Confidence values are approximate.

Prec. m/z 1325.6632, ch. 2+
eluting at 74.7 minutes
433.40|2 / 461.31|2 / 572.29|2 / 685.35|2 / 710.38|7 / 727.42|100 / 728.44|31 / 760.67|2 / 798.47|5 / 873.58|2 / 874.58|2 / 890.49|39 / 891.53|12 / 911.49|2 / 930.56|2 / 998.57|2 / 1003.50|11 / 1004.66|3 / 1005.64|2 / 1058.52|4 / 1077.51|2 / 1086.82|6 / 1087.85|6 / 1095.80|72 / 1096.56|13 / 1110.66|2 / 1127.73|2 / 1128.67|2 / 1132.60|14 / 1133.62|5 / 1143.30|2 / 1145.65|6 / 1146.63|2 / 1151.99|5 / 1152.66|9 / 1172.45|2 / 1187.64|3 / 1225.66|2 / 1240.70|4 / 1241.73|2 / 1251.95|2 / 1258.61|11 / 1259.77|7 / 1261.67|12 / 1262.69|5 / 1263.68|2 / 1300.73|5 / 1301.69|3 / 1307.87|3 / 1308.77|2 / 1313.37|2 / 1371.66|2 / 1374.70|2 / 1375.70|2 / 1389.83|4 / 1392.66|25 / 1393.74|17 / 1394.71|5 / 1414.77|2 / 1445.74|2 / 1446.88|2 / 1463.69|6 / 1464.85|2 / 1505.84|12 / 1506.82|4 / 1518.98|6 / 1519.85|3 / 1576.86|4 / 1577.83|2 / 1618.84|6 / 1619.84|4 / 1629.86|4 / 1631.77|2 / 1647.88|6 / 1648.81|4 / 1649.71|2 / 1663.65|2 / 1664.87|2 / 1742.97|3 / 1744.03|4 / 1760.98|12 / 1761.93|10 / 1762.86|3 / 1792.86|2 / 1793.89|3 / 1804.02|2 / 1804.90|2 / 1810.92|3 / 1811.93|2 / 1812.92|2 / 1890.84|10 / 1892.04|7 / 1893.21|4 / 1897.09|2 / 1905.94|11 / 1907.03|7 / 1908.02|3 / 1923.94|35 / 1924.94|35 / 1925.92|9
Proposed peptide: LSFIPSDSGQLIMEELYPNNQVR [99%]
Calculated monoisotopic mass: 2649.3109 Da
Mass error: +0.4 ppm
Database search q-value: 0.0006
Precursor neutral mass: 2649.312 Da
Order not fixed by the main ion series: L1-S2, F3-I4, P5-D7, G9-Q10, P18-R23
Labelled peaks:
461.31 b_4
710.38 y_6-NH3
727.42 y_6
728.44 y_6 isotope
890.49 y_7
891.53 y_7 isotope
1003.50 y_8
1095.80 y_19++
1128.67 b_11-NH3
1132.60 y_9
1133.62 y_9 isotope
1145.65 b_11
1146.63 b_11 isotope
1225.66 y_21++
1240.70 b_12-H2O
1258.61 b_12
1259.77 b_12 isotope
1261.67 y_10
1262.69 y_10 isotope
1374.70 y_11-H2O
1389.83 b_13
1392.66 y_11
1393.74 y_11 isotope
1505.84 y_12
1506.82 y_12 isotope
1618.84 y_13
1629.86 b_15-H2O
1647.88 b_15
1648.81 b_15 isotope
1742.97 b_16-H2O
1744.03 b_16-H2O isotope
1760.98 b_16
1761.93 b_16 isotope
1804.02 y_15
1804.90 y_15 isotope
1890.84 y_16
1905.94 b_17-H2O
1923.94 b_17
1924.94 b_17 isotope

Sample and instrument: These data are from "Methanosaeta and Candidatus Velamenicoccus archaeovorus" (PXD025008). Recorded for this sample: run type: fraction series; organism: Methanosaeta and Candidatus Velamenicoccus archaeovorus (enrichment culture); material: cells; medium: methanogenic medium with limonene as carbon source; fraction: gel slice 10. Enzyme used for proteolysis: trypsin. The instrument in this experiment was LTQ Orbitrap Velos; ions were fragmented by CID. MS2 resolution: low (0.5 m/z tolerance).